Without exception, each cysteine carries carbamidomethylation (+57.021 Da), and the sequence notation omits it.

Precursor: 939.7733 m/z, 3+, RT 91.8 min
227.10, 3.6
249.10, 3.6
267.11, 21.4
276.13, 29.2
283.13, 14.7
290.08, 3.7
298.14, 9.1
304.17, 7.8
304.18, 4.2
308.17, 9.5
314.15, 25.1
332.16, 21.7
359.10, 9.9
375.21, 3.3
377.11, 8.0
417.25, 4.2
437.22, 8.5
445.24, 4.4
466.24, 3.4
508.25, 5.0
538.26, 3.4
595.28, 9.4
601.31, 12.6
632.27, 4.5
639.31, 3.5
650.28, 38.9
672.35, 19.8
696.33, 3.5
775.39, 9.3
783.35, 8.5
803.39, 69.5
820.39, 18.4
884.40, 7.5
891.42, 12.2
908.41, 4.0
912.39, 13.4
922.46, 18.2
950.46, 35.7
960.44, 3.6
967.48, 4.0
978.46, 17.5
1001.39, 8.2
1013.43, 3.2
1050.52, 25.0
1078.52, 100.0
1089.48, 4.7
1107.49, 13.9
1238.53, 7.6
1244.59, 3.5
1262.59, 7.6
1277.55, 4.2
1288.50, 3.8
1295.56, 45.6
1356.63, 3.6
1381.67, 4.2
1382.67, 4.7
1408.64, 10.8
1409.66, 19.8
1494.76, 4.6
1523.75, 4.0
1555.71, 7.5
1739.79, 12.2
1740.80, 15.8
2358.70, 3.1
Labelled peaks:
ion	m/z
y2 +TY	283.13
y5 +HET	650.28
y7 +GI	820.39
y8 +A	891.42
y9 +S	978.46
y10 +E	1107.49
y11 +M	1238.53
y12 +G	1295.56
y13 +L	1408.64
y14 +F	1555.71
y16 +PS	1739.79
b2 +FR	304.18
b3 +A	375.21
b5 +PE	601.31
b6 +A	672.35
b7 +M	803.39
b8 +F	950.46
b9 +Q	1078.52
b11 +PS	1262.59
b12 +F	1409.66
y5-H2O	632.27
y9-H2O	960.44
y10-H2O	1089.48
y12-H2O	1277.55
b11-H2O	1244.59
b12-H2O²⁺	696.33
a7	775.39
a8	922.46
a9	1050.52
a12	1381.67
int PE	227.10
int HE-H2O	249.10
int HE	267.11
int FQ	276.13
int APE	298.14
int GIH	308.17
int PSF-H2O	314.15
int PSF	332.16
int GIHE	437.22
int PSFL	445.24
a12 isotope	1382.67
y16 isotope	1740.80
Peptide call: FRAPEAMFQPSFLGMESAGIHETTY
Confidence in the match: 0.99
Could also be: -
PTMs: none
Formula: C127H185N31O38S2
Monoisotopic mass: 2816.2938 Da
Error: +1.5 ppm
Explained intensity: 85%
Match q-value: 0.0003
Measured neutral mass: 2816.298 Da
Specificity: one end was not made by the enzyme
Order taken from the database: F1-R2, P4-E5, P10-S11, G19-I20, H21-T23, T24-Y25

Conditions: Digest: trypsin. Acquisition was done on Q Exactive.